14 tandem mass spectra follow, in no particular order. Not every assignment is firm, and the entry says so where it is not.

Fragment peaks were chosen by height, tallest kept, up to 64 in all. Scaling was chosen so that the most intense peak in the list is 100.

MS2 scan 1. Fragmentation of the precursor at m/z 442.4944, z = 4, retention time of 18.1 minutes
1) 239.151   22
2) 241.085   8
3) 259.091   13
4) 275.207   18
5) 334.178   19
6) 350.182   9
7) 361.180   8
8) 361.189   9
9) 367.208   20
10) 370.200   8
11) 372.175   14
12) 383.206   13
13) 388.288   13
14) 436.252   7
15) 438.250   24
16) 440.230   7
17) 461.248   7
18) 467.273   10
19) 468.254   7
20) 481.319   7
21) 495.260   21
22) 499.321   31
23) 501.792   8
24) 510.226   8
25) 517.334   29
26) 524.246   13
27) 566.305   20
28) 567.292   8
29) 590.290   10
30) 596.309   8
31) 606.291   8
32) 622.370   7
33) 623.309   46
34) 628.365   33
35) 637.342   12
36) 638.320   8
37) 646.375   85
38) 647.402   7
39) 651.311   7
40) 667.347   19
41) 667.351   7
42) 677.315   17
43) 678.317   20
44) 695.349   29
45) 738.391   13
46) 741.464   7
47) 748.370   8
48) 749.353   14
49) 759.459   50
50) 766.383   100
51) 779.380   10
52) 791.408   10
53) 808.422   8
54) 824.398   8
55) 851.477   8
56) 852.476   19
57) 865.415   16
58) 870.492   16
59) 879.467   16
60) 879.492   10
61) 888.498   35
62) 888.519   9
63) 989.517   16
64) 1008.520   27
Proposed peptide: QKQQE[-18.0106]AALELEELKK
Estimated confidence: 0.30
Assignments: {"275.207": "y2", "388.288": "y3", "517.334": "y4", "646.375": "y5", "759.459": "y6", "888.498": "y7", "695.349": "b6", "766.383": "b7", "879.467": "b8", "1008.520": "b9", "499.321": "y4-H2O", "628.365": "y5-H2O", "870.492": "y7-H2O", "239.151": "b2-H2O", "367.208": "b3-H2O", "495.260": "b4-H2O", "606.291": "b5-H2O", "678.317": "b6-NH3", "748.370": "b7-H2O", "749.353": "b7-NH3", "667.351": "a6", "738.391": "a7", "851.477": "a8", "259.091": "internal EE", "372.175": "internal ELE"}

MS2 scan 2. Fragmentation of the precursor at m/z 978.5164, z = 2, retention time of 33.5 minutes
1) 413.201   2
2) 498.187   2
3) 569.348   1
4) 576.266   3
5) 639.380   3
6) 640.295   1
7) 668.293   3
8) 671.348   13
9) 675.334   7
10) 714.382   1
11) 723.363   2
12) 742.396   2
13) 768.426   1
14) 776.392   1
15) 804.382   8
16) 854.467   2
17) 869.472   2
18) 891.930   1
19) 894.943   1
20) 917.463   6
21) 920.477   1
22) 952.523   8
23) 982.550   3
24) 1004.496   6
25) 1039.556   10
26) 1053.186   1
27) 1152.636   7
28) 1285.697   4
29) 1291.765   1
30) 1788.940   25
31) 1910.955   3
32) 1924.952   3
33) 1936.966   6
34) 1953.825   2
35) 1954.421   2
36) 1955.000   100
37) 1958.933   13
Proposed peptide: PSLDYVELSPLAPSSPQR
Estimated confidence: 0.90
Assignments: {"671.348": "y6", "952.523": "y9", "1039.556": "y10", "1152.636": "y11", "413.201": "b4", "576.266": "b5", "675.334": "b6", "804.382": "b7", "917.463": "b8", "1004.496": "b9"}

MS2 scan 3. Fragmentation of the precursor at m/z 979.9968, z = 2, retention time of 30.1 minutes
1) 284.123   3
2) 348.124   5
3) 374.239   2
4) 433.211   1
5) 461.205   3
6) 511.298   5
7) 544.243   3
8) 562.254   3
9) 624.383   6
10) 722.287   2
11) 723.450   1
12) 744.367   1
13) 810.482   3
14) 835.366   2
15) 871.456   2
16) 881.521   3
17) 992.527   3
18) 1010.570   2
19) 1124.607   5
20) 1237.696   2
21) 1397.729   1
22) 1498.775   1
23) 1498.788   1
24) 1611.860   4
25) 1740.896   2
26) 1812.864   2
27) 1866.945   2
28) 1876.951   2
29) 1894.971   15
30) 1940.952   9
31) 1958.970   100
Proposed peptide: M[+15.9949]AELTC[+57.0215]LNEASVLHNLK
Estimated confidence: 0.99
Assignments: {"374.239": "y3", "511.298": "y4", "624.383": "y5", "723.450": "y6", "810.482": "y7", "881.521": "y8", "1010.570": "y9", "1124.607": "y10", "1237.696": "y11", "1397.729": "y12", "1498.775": "y13", "1611.860": "y14", "1740.896": "y15", "348.124": "b3", "461.205": "b4", "562.254": "b5", "722.287": "b6", "835.366": "b7", "1812.864": "b16", "284.123": "b3-CH4SO", "544.243": "b5-H2O", "433.211": "a4", "1958.970": "prec"}

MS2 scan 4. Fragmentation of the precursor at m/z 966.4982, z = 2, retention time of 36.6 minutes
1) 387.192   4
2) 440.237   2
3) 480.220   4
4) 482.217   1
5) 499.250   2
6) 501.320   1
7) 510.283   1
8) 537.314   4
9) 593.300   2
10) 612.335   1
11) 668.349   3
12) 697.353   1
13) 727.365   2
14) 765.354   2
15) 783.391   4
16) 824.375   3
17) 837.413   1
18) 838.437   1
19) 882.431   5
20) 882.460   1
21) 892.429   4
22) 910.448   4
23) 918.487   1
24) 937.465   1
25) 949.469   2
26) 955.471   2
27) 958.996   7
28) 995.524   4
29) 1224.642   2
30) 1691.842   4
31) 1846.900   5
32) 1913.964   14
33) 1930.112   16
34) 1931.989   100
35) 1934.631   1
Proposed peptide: LQQELDD[-18.0106]LLVDLDHQR
Estimated confidence: 0.35
Assignments: {"440.237": "y3", "668.349": "y5", "882.431": "y7", "995.524": "y8", "499.250": "b4", "612.335": "b5", "727.365": "b6", "824.375": "b7", "937.465": "b8", "765.354": "y6-H2O", "837.413": "y14-NH3 2+", "482.217": "b4-NH3", "1931.989": "prec"}

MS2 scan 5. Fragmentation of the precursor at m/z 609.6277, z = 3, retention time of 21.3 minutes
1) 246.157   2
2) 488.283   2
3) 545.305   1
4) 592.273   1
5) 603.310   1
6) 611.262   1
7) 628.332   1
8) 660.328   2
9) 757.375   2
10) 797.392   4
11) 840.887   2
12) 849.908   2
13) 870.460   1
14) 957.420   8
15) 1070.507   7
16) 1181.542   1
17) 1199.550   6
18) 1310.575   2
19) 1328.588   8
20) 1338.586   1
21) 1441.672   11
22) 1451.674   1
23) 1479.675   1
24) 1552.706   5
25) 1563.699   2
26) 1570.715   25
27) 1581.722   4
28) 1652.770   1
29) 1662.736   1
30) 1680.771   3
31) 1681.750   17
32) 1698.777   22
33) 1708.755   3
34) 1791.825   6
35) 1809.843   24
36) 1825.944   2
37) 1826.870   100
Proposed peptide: KQELEEIC[+57.0215]H[+57.0215]DLEAR
Estimated confidence: 0.60
Other contenders: KQELEEIC[+57.0215]HDLE[+57.0215]AR 0.10; KQELEEIC[+57.0215]HD[+57.0215]LEAR 0.05
Assignments (best match): {"246.157": "y2", "488.283": "y4", "603.310": "y5", "797.392": "y6", "957.420": "y7", "1070.507": "y8", "1199.550": "y9", "1328.588": "y10", "1441.672": "y11", "1570.715": "y12", "1698.777": "y13", "628.332": "b5", "757.375": "b6", "870.460": "b7", "1581.722": "b12", "1652.770": "b13", "1181.542": "y9-H2O", "1310.575": "y10-H2O", "1552.706": "y12-H2O", "1680.771": "y13-H2O", "1681.750": "y13-NH3", "840.887": "y13-H2O 2+", "1563.699": "b12-H2O", "1826.870": "prec"}

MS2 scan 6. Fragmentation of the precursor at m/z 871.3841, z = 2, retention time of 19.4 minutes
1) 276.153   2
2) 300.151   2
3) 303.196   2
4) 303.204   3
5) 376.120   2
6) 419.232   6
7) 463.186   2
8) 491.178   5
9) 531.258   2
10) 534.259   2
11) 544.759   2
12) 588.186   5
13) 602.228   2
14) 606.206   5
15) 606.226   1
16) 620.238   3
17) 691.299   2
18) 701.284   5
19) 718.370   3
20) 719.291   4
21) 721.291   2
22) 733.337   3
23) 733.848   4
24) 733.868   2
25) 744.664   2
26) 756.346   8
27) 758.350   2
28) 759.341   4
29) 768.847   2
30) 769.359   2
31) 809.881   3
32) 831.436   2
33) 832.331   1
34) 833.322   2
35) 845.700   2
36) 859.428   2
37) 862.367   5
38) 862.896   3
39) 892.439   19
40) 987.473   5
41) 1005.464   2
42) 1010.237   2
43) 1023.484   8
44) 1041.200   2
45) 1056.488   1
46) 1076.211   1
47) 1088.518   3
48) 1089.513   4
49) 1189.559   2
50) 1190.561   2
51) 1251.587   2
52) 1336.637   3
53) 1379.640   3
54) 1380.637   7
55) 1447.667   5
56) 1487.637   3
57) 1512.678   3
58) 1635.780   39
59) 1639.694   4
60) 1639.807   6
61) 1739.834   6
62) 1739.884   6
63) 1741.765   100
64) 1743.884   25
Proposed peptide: TEMEDLMSSK[+57.0215]DDVGK
Estimated confidence: 0.40
Other contenders: TEMEDLMSSKD[+57.0215]DVGK 0.15; TEMEDLMSSKDD[+57.0215]VGK 0.15
Assignments (best match): {"303.204": "y3", "718.370": "y6", "892.439": "y8", "1023.484": "y9", "1251.587": "y11", "1380.637": "y12", "756.346": "y13 2+", "491.178": "b4", "606.206": "b5", "719.291": "b6", "1005.464": "y9-H2O", "588.186": "b5-H2O", "701.284": "b6-H2O", "832.331": "b7-H2O", "463.186": "a4", "691.299": "a6", "862.367": "prec-H2O 2+", "1741.765": "prec", "376.120": "internal MED"}

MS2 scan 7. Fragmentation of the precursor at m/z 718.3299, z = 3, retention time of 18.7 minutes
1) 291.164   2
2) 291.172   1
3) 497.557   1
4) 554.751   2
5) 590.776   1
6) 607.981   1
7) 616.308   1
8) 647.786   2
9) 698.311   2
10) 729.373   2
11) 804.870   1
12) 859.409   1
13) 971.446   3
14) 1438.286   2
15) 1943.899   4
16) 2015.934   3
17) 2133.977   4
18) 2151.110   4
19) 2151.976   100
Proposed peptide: HAEQERDELADEIAN[-17.0265]SASGK
Estimated confidence: 0.35
Assignments: {"291.164": "y3", "859.409": "y9", "554.751": "b9 2+", "647.786": "b11 2+"}

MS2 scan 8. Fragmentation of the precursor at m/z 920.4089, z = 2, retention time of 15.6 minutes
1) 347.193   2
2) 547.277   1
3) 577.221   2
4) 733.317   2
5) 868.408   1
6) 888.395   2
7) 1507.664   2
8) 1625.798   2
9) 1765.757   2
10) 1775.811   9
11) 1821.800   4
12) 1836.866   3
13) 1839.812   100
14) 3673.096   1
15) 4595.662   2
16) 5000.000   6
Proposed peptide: [+57.0215]-KM[+15.9949]EDGVGC[+57.0215]LETAEEAK
Estimated confidence: 0.25
Other contenders: K[+57.0215]M[+15.9949]EDGVGC[+57.0215]LETAEEAK 0.15
Assignments (best match): {"347.193": "y3", "547.277": "y5", "1507.664": "y14", "577.221": "b4", "733.317": "b6", "1839.812": "prec"}

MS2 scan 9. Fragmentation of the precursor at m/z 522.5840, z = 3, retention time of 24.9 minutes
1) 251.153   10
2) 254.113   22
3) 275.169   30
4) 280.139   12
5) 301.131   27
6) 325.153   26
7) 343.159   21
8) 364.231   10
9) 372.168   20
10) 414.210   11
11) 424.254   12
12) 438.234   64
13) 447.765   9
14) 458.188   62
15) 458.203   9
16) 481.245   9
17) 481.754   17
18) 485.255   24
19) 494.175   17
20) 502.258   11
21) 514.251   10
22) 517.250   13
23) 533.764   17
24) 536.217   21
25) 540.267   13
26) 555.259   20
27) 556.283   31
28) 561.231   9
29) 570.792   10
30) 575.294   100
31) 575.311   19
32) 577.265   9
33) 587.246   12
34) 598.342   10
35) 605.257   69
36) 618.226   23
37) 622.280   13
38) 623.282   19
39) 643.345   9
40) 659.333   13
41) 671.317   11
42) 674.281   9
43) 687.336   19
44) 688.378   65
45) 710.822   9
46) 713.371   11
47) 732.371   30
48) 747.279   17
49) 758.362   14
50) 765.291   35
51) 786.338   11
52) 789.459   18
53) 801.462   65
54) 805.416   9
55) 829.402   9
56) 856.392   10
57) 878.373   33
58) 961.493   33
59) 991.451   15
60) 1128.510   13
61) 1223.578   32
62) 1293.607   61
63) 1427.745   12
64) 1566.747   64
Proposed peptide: [+27.9949]-DKADFC[+57.0215]IIHYAGK
Estimated confidence: 0.90
Assignments: {"275.169": "y3", "438.234": "y4", "575.294": "y5", "688.378": "y6", "801.462": "y7", "961.493": "y8", "481.245": "y8 2+", "1223.578": "y10", "343.159": "b3", "458.188": "b4", "605.257": "b5", "765.291": "b6", "878.373": "b7", "991.451": "b8", "1128.510": "b9", "254.113": "b2-H2O", "325.153": "b3-H2O", "587.246": "b5-H2O", "747.279": "b6-H2O", "577.265": "a5", "251.153": "internal IH", "301.131": "internal HY", "364.231": "internal IIH", "372.168": "internal HYA", "414.210": "internal IHY", "536.217": "internal DFC[+57.0215]I"}

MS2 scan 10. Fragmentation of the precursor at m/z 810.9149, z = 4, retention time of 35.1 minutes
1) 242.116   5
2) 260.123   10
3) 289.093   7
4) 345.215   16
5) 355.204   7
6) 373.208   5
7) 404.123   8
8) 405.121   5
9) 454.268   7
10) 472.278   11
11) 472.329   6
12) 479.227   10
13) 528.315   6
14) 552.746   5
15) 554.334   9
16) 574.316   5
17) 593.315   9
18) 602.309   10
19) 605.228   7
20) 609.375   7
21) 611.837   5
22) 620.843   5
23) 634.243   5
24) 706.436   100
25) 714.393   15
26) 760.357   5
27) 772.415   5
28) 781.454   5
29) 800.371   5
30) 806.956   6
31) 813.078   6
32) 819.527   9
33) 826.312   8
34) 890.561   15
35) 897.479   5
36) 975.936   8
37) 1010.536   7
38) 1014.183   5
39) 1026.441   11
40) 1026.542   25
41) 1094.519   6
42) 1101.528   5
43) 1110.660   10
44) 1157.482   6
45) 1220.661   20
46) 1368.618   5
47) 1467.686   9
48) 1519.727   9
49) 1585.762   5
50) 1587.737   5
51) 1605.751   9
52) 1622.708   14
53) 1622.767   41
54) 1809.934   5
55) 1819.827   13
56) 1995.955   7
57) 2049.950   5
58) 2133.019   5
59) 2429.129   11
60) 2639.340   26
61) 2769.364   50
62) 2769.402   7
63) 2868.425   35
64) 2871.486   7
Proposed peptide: TTGIVMDSGDGVTH[+57.0215]TVPIYEGYALPHAILR
Estimated confidence: 0.25
Other contenders: TTGIVMD[+57.0215]SGDGVTHTVPIYEGYALPHAILR 0.05; TTGIVMDSGD[+57.0215]GVTHTVPIYEGYALPHAILR 0.05
Assignments (best match): {"472.329": "y4", "609.375": "y5", "706.436": "y6", "819.527": "y7", "890.561": "y8", "1110.660": "y10", "806.956": "y14 2+", "2868.425": "y26", "260.123": "b3", "373.208": "b4", "472.278": "b5", "1094.519": "b21 2+", "2769.364": "b26", "345.215": "y6-NH3 2+", "611.837": "y11-NH3 2+", "242.116": "b3-H2O", "355.204": "b4-H2O", "454.268": "b5-H2O"}

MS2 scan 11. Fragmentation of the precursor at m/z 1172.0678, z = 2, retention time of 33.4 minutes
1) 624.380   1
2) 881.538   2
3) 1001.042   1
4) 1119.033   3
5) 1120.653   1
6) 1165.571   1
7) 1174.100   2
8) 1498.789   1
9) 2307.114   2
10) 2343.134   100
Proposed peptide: no confident match

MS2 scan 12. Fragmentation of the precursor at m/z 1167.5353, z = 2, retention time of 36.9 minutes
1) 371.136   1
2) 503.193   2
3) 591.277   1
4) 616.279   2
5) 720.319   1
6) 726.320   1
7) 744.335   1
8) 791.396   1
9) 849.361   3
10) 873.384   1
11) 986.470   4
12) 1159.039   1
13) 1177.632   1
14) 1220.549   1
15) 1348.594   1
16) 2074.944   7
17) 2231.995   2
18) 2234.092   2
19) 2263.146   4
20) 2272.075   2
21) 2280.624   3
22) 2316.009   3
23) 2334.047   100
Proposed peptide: MQQN[+0.9840]IQELEEQLEEEESAR
Estimated confidence: 0.85
Other contenders: MQQ[+0.9840]NIQELEEQLEEEESAR 0.10
Assignments (best match): {"591.277": "y5", "720.319": "y6", "849.361": "y7", "1348.594": "y11", "2074.944": "y17", "503.193": "b4", "616.279": "b5", "744.335": "b6", "873.384": "b7", "986.470": "b8", "371.136": "b3-NH3", "726.320": "b6-H2O", "2334.047": "prec"}

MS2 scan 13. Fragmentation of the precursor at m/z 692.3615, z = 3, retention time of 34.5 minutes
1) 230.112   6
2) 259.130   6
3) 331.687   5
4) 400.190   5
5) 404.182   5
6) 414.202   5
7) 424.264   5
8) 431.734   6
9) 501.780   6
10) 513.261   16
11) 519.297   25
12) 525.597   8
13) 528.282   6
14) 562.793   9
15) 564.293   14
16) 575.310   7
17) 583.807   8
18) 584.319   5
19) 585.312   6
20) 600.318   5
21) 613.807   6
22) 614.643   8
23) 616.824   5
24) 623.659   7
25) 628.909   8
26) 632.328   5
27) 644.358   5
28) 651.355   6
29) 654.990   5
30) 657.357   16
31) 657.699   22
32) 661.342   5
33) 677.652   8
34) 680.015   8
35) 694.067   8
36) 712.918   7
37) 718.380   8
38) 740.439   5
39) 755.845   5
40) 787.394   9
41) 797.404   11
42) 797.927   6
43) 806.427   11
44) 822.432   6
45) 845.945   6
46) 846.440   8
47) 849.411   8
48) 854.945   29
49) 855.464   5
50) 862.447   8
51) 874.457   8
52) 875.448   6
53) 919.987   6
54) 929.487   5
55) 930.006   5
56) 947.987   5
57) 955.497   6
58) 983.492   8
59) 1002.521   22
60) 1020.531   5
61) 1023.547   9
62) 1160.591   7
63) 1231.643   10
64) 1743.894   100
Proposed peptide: [+57.0215]-IIGLDQVAGMSETALPGAFK
Estimated confidence: 0.30
Other contenders: IIGLDQVAGM[+57.0215]SETALPGAFK 0.05
Assignments (best match): {"519.297": "y5", "1020.531": "y10", "1002.521": "y10-H2O"}

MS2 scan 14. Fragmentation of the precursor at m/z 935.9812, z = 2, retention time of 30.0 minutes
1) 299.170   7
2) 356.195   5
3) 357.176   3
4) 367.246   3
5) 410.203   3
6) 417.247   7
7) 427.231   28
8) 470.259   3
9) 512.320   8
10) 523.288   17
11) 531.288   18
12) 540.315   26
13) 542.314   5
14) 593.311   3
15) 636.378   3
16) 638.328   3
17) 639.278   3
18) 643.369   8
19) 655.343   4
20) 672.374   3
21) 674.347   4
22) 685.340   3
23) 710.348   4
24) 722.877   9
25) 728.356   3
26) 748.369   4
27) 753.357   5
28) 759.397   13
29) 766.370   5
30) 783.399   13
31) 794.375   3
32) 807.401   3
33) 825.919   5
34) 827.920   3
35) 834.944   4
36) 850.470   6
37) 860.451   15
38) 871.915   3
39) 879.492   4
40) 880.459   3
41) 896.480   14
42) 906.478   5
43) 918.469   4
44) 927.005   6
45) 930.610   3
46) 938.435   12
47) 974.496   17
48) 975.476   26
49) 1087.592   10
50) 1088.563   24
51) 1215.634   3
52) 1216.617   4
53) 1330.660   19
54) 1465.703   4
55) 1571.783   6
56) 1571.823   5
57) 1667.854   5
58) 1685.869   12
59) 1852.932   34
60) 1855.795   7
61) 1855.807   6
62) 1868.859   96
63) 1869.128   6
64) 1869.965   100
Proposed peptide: ANLQIDQIN[+0.9840]TDLNLER
Estimated confidence: 0.60
Other contenders: ANLQIDQINTDLNLER at M+1 0.35
Assignments (best match): {"417.247": "y3", "531.288": "y4", "759.397": "y6", "860.451": "y7", "975.476": "y8", "1088.563": "y9", "1216.617": "y10", "722.877": "y12 2+", "1685.869": "y14", "299.170": "b3", "427.231": "b4", "540.315": "b5", "655.343": "b6", "783.399": "b7", "896.480": "b8", "1667.854": "y14-H2O", "410.203": "b4-NH3", "523.288": "b5-NH3", "766.370": "b7-NH3", "512.320": "a5", "356.195": "internal NLQ", "357.176": "internal QID", "470.259": "internal LQID"}

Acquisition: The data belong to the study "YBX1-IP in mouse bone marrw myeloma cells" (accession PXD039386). Origin (species): Mus musculus. Protease: trypsin. Note that the data were acquired on Q Exactive HF with CID fragmentation.